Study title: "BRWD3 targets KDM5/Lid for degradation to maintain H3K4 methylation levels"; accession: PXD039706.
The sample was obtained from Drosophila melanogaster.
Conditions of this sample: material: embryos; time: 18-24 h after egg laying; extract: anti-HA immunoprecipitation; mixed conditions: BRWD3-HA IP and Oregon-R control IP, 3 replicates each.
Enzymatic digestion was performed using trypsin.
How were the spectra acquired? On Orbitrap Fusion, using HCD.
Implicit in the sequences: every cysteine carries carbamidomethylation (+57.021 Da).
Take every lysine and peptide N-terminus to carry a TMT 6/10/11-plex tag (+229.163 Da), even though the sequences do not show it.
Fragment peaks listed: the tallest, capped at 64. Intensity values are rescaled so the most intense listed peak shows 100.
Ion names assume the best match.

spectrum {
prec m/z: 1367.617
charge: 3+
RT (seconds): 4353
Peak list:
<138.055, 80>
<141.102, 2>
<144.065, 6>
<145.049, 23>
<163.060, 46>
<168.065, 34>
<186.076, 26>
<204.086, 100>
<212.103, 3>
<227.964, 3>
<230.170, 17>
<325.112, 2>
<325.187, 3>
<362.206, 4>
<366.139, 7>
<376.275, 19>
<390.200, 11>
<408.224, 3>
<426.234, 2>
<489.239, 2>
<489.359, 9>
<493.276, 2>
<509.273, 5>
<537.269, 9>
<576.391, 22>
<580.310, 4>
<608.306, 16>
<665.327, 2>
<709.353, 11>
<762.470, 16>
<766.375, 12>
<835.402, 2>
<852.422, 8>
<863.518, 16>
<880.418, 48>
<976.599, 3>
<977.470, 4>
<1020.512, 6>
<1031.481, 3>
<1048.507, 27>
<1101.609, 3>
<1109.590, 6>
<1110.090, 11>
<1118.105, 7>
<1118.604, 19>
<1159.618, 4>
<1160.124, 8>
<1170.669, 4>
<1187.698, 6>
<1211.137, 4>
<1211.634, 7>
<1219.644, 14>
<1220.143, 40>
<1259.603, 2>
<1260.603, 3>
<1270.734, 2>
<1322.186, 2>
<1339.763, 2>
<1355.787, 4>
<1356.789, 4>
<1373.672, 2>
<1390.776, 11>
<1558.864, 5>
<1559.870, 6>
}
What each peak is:
376.28	y(1) +K
489.36	y(2) +L
576.39	y(3) +S
762.47	y(4) +W
863.52	y(5) +T
976.60	y(6) +I
1187.70	y(8) +PN
1355.79	y(10) +PA
390.20	b(1) +C
537.27	b(2) +F
608.31	b(3) +A
709.35	b(4) +T
766.38	b(5) +G
880.42	b(6) +N
977.47	b(7) +P
1048.51	b(8) +A
1259.60	b(10) +PN
1170.67	y(8)-NH3
1031.48	b(8)-NH3
362.21	a(1)
509.27	a(2)
580.31	a(3)
852.42	a(6)
1020.51	a(8)
138.06	oxonium HexNAc fragment
144.07	oxonium HexNAc fragment
168.07	oxonium HexNAc-2H2O
186.08	oxonium HexNAc-H2O
204.09	oxonium HexNAc
366.14	oxonium HexHexNAc
1118.11	Y0++
1219.64	Y1++
212.10	int NP
325.19	int PNI
426.23	int PNIT
493.28	int PAPNI
230.17	cleaved tag
1118.60	Y0++ 13C
1220.14	Y1++ 13C
1260.60	b(10) 13C
1356.79	y(10) 13C
Top hit: CFATGNPAPN(+1864.63)ITWSLK as its M+1 isotope (prob. 90%)
Monoisotopic mass: 4098.8265 Da | Explained intensity: 80% | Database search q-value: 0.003